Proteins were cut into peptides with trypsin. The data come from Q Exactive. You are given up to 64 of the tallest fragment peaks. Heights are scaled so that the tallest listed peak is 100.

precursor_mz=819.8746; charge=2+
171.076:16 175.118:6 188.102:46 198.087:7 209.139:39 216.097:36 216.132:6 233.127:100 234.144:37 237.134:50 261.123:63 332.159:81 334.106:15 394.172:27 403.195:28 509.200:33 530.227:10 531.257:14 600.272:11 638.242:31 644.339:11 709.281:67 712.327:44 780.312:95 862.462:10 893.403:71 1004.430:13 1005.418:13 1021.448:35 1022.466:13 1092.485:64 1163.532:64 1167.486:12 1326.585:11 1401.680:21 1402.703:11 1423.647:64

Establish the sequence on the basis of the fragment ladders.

Precursor m/z = 819.8746, charge = 2+, neutral mass = 1637.735 Da.

From the C-terminus, the y series, with water plus one proton (19.018) as its origin:
y2 234.144: +215.126 = maybe K + S; order not shown
y3 394.172: +160.028 = C(+57.02)
y4 509.200: +115.028 = D
y5 638.242: +129.042 = E
y6 709.281: +71.039 = A
y7 780.312: +71.031 = A
y8 893.403: +113.091 = L/I
y9 1021.448: +128.045 = Q
y10 1092.485: +71.037 = A
y11 1163.532: +71.047 = A
y12 1326.585: +163.053 = Y
y13 1423.647: +97.062 = P
Last y ion to whole peptide (MH+): 215.09 = maybe N + T, or Q + S; order not shown

Partial sequence: [215.09]PYAAQLAAEDC[+57.0215][215.126]. Mass does not tell L from I, so L stands for either.

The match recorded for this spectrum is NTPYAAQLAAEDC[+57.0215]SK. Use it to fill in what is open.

215.09: NT, 215.091 by calculation
215.126: SK, 215.127 by calculation
The whole peptide comes to 1637.736 Da, against 1637.735 measured.

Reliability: 99%
Ions assigned:
mz,ion
234.144,y2
394.172,y3
509.200,y4
638.242,y5
709.281,y6
780.312,y7
893.403,y8
1021.448,y9
1092.485,y10
1163.532,y11
1326.585,y12
1423.647,y13
712.327,y13++
216.097,b2
216.132,y2-H2O
1004.430,y9-NH3
198.087,b2-H2O
530.227,b5-NH3
600.272,b6-H2O
188.102,a2
233.127,internal-PY-CO
261.123,internal-PY
332.159,internal-PYA
403.195,internal-PYAA
531.257,internal-PYAAQ
644.339,internal-PYAAQL